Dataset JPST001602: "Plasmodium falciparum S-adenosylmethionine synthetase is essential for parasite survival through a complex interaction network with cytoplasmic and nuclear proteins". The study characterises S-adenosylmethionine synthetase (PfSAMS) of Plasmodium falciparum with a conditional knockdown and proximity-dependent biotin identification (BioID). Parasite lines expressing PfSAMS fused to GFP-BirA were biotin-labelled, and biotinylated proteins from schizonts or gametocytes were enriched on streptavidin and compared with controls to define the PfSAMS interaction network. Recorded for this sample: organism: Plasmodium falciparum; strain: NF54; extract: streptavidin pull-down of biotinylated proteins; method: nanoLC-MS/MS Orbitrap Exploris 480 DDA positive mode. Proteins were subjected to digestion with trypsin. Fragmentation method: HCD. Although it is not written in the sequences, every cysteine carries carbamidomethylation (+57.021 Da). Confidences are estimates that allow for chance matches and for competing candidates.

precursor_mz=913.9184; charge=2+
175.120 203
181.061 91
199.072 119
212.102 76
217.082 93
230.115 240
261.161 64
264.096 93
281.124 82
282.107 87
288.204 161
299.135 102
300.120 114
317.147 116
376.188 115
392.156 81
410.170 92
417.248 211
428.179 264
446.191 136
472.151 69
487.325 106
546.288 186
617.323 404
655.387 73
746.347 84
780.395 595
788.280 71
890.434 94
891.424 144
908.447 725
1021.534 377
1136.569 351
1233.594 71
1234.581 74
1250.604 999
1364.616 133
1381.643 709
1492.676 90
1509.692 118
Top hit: ESTQMNDIQYAEELR - almost certain, 99%
Elemental formula: C75H119N21O30S | Precursor error: +3.8 ppm | Explained intensity: 87% | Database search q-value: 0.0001 | Observed mass: 1825.822 Da | Order not fixed by the main ion series: E1-S2
Peak identities: 175.120 -> y1, 199.072 -> b2-H2O, 212.102 -> internal-TQ-H2O, 217.082 -> b2, 230.115 -> internal-TQ, 288.204 -> y2, 299.135 -> internal-STQ-H2O, 300.120 -> b3-H2O, 317.147 -> internal-STQ, 417.248 -> y3, 428.179 -> b4-H2O, 446.191 -> b4, 546.288 -> y4, 617.323 -> y5, 746.347 -> y12-H2O++, 780.395 -> y6, 788.280 -> b7-H2O, 890.434 -> y7-H2O, 891.424 -> y7-NH3, 908.447 -> y7, 1021.534 -> y8, 1136.569 -> y9, 1233.594 -> y10-NH3, 1250.604 -> y10, 1364.616 -> y11-NH3, 1381.643 -> y11, 1492.676 -> y12-NH3, 1509.692 -> y12